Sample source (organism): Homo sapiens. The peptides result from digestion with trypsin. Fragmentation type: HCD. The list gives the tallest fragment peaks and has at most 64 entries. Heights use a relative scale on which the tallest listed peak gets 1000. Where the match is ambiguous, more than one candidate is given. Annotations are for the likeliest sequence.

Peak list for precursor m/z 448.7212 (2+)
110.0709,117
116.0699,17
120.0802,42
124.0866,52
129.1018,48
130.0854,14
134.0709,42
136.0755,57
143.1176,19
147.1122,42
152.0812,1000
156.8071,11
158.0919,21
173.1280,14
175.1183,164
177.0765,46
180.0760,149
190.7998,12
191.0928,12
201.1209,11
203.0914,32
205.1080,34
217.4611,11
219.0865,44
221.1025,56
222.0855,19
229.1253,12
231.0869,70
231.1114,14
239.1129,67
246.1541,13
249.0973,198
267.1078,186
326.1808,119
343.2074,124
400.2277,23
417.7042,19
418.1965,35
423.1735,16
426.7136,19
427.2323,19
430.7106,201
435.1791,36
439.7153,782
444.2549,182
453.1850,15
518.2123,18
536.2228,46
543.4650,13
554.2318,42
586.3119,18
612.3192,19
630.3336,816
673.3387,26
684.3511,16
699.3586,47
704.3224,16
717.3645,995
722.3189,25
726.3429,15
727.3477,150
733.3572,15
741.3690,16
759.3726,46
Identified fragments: 175.1183 is y1+ +R; 246.1541 is y2+ +A; 343.2074 is y3+ +P; 444.2549 is y4+ +T; 630.3336 is y5+ +W; 717.3645 is y6+ +S; 180.0760 is b1+ +(+42.01)-H; 267.1078 is b2+ +S; 453.1850 is b3+ +W; 554.2318 is b4+ +T; 722.3189 is b6+ +PA; 158.0919 is y1-NH3+; 229.1253 is y2-NH3+; 326.1808 is y3-NH3+; 427.2323 is y4-NH3+; 612.3192 is y5-H2O+; 699.3586 is y6-H2O+; 249.0973 is b2-H2O+; 435.1791 is b3-H2O+; 536.2228 is b4-H2O+; 152.0812 is a1+; 239.1129 is a2+; 439.7153 is p-H2O++; 110.0709 is H immonium
Proposed peptides:
1. (+42.01)-HSWTPAR | 99%
Modified residues: acetylation on the N-terminus; Elemental formula: C40H57N13O11; Calculated monoisotopic mass: 895.4301 Da; Mass error: -2.5 ppm; Explained intensity: 79%; Precursor neutral mass: 895.428 Da; Residues the ladder does not order: none